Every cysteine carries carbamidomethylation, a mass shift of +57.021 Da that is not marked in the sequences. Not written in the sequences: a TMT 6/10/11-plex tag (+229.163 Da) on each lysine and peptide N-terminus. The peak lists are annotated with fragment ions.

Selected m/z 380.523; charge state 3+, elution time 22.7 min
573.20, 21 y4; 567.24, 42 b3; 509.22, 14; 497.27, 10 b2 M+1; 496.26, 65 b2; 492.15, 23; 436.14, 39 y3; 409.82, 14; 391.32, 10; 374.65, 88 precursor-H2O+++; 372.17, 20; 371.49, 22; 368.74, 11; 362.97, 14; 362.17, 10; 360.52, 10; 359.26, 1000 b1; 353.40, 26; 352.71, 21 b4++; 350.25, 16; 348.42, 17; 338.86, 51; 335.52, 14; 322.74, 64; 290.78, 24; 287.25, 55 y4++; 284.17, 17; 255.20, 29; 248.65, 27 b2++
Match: EHAHNM[Oxidation]R [98%]
Chemical formula: C43[13C]4H75N16[15N]O14S | Theoretical neutral mass: 1138.5505 Da | Share of listed intensity explained: 77% | Bonds covered: 4 of 6 | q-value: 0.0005 | Protein match: Elongation factor 2 (Eef2, P05197) | Protein's organism: Rattus norvegicus

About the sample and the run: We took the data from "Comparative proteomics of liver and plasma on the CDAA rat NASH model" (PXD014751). In terms of species, the sample is from Rattus norvegicus. Rats were fed a choline-deficient L-amino acid-defined (CDAA) diet with cholesterol to induce NASH or a choline-supplemented (CSAA) control diet, and liver and plasma were profiled by TMT proteomics at 12 weeks to find fibrosis-predictive plasma biomarkers. Healthy and diseased animals were distributed equally across TMT plexes, and the results were integrated with liver RNA-Seq and histology. Conditions of this sample: strain: Han Wistar (RjHan:WI); time: 12 weeks on diet; diet: CDAA and CSAA animals mixed in one TMT plex. Proteins were digested with trypsin. The measurements used Orbitrap Fusion Lumos as the mass spectrometer and CID for fragmentation. Fragment masses are of low resolution, good to about 0.5 m/z.